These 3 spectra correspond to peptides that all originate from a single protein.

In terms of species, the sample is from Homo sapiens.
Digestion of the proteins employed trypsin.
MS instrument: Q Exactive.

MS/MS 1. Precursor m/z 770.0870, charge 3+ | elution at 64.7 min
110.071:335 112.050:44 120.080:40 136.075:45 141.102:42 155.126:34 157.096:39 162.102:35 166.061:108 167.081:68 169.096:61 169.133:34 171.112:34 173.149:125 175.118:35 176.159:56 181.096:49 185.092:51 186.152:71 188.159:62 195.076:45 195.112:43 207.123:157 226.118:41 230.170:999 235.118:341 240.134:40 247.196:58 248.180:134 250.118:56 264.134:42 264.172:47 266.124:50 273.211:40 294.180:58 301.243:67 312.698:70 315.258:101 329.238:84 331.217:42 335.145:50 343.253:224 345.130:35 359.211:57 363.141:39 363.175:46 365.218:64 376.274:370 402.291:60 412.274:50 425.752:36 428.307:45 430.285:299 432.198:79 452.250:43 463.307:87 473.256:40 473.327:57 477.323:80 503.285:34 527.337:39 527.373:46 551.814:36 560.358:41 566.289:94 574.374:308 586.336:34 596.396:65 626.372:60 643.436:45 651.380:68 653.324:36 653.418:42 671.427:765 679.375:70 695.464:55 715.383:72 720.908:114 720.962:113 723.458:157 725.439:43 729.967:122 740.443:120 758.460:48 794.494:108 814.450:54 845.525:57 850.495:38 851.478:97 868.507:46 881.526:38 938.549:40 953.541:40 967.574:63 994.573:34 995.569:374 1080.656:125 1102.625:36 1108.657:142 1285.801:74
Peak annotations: 376.274 is y1 +K[TMT6plex], 477.323 is y2 +T, 574.374 is y3 +P, 671.427 is y4 +P, 343.253 is b1 +[TMT6plex]-L, 430.285 is b2 +S, 527.337 is b3 +P, 723.458 is b5 +PV, 794.494 is b6 +A, 881.526 is b7 +S, 938.549 is b8 +G, 995.569 is b9 +G, 1108.657 is b10 +I, 653.418 is y4-H2O, 740.443 is y5-H3PO4, 868.507 is y6-H3PO4, 503.285 is y7-H3PO4++, 1102.625 is y8-H3PO4, 551.814 is y8-H3PO4++, 412.274 is b2-H2O, 315.258 is a1, 402.291 is a2, 695.464 is a5, 967.574 is a9, 1080.656 is a10, 294.180 is int PPV, 363.175 is int PHQ, 365.218 is int PPVA, 452.250 is int PPVAS, 110.071 is immonium H, 230.170 is whole tag
Putative peptide: [TMT6plex]-LSPPVASGGIPHQS[Phospho]PPTK[TMT6plex]
How sure: high, 99%

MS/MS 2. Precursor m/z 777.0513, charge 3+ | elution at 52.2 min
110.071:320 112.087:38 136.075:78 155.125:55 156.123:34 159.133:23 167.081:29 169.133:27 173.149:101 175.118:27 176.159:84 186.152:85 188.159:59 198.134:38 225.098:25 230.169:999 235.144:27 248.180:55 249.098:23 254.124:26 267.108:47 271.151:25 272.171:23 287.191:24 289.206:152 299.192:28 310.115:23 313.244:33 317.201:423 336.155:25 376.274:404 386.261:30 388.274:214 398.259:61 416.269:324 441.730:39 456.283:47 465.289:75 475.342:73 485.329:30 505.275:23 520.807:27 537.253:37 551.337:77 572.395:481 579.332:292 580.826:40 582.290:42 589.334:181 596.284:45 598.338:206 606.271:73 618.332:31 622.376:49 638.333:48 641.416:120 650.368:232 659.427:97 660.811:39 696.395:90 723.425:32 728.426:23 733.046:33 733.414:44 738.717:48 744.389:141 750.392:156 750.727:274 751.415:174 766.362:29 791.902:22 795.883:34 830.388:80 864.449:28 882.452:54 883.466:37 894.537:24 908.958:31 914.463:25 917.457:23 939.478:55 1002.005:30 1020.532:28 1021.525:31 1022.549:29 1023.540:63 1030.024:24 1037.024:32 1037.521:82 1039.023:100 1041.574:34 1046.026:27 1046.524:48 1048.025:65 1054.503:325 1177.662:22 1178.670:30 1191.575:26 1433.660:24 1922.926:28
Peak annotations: 376.274 is y1 +K[TMT6plex], 475.342 is y2 +V, 572.395 is y3 +P, 505.275 is y6++ +NRS[Phospho], 317.201 is b1 +[TMT6plex]-S, 416.269 is b2 +V, 579.332 is b3 +Y, 650.368 is b4 +A, 751.415 is b5 +T, 882.452 is b6 +M, 939.478 is b7 +G, 1054.503 is b8 +D, 596.284 is b9++ +H, 660.811 is b10++ +E, 795.883 is b12++ +NR, 641.416 is y4-H3PO4, 456.283 is y6-H3PO4++, 520.807 is y7-H3PO4++, 1177.662 is y8-H3PO4, 589.334 is y8-H3PO4++, 398.259 is b2-H2O, 864.449 is b6-H2O, 830.388 is b13-H3PO4++, 289.206 is a1, 388.274 is a2, 551.337 is a3, 622.376 is a4, 723.425 is a5, 744.389 is prec-H3PO4+++, 249.098 is int HE-H2O, 267.108 is int HE, 271.151 is int NR, 310.115 is int GDH, 336.155 is int YAT, 537.253 is int HENR, 110.071 is immonium H, 112.087 is immonium R-NH3, 136.075 is immonium Y, 230.169 is whole tag, 1178.670 is y8-H3PO4 M+1
Putative peptide: [TMT6plex]-SVYATMGDHENRS[Phospho]PVK[TMT6plex]
How sure: high, 99%

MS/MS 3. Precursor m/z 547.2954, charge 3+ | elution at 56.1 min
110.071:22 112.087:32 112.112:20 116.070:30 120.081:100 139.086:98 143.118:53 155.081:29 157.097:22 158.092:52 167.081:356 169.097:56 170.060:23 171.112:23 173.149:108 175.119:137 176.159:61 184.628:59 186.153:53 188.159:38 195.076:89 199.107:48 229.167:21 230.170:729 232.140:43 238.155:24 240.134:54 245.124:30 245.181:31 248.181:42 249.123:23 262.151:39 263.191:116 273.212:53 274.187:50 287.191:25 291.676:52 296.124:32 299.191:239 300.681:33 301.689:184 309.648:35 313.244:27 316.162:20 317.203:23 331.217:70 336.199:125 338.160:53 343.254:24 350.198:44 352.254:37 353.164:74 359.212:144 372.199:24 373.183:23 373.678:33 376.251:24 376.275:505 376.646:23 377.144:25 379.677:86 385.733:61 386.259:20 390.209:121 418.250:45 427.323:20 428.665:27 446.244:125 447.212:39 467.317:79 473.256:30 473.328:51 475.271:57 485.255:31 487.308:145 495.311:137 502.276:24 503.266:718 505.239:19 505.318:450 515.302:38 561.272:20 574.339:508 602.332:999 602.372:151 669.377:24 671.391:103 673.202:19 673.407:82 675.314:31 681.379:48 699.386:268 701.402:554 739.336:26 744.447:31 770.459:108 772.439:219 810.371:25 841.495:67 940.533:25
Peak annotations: 376.275 is y1 +K[TMT6plex], 505.318 is y2 +E, 602.372 is y3 +P, 301.689 is y3++, 359.212 is b1 +[TMT6plex]-E, 446.244 is b2 +S, 503.266 is b3 +G, 602.332 is b4 +V, 701.402 is b5 +V, 772.439 is b6 +A, 487.308 is y2-H2O, 671.391 is y4-H3PO4, 336.199 is y4-H3PO4++, 770.459 is y5-H3PO4, 385.733 is y5-H3PO4++, 841.495 is y6-H3PO4, 485.255 is b3-H2O, 940.533 is b8-H3PO4, 331.217 is a1, 418.250 is a2, 475.271 is a3, 574.339 is a4, 673.407 is a5, 744.447 is a6, 143.118 is int VA-CO, 157.097 is int GV, 171.112 is int VA, 230.170 is whole tag
Putative peptide: [TMT6plex]-ESGVVAVS[Phospho]PEK[TMT6plex]
How sure: high, 99%

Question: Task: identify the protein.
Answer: Msx2-interacting protein (SPEN, Q96T58).